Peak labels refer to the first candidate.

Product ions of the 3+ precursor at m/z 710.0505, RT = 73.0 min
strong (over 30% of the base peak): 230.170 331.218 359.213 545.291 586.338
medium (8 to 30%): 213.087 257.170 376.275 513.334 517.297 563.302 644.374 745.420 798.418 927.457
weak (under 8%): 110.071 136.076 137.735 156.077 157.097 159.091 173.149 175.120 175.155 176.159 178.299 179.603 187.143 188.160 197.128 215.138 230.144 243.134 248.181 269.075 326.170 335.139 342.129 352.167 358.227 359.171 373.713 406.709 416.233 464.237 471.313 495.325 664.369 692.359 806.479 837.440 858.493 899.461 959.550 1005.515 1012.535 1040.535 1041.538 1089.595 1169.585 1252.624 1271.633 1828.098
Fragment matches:
mz,ion
110.071,imm(H)
230.170,cleaved tag
257.170,y2^2
326.170,int LDP
342.129,int PDE
358.227,b1
376.275,y1
471.313,b2
495.325,y2-18
513.334,y2
586.338,b3
644.374,y3
745.420,y4
798.418,b5
899.461,a6
927.457,b6
959.550,y6
1040.535,b7
1041.538,b7 isotope
1169.585,b8
1252.624,b9-18
Likeliest peptide: [+229.1629]-QLDPDELETITMHK[+229.1629]
Estimated probability: 0.99
Next best: none
Modified residues: a TMT 6/10/11-plex tag on the N-terminus and a TMT 6/10/11-plex tag on K14
Calculated monoisotopic mass: 2127.1288 Da
Mass error: +0.4 ppm
Cleavages seen: 11 of 13
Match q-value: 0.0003

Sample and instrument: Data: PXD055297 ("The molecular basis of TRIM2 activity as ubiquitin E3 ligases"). The study's record names Homo sapiens and Mus musculus. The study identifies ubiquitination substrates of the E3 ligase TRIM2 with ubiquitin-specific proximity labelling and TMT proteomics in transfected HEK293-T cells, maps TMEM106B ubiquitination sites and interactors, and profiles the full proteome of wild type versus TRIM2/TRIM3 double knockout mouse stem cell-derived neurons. Experimental condition: method: TMT isobaric labelling, high pH reversed-phase fractionation, nanoLC-MS/MS DDA; fraction: fraction 10. The digestion used trypsin. Method used for fragmentation: HCD.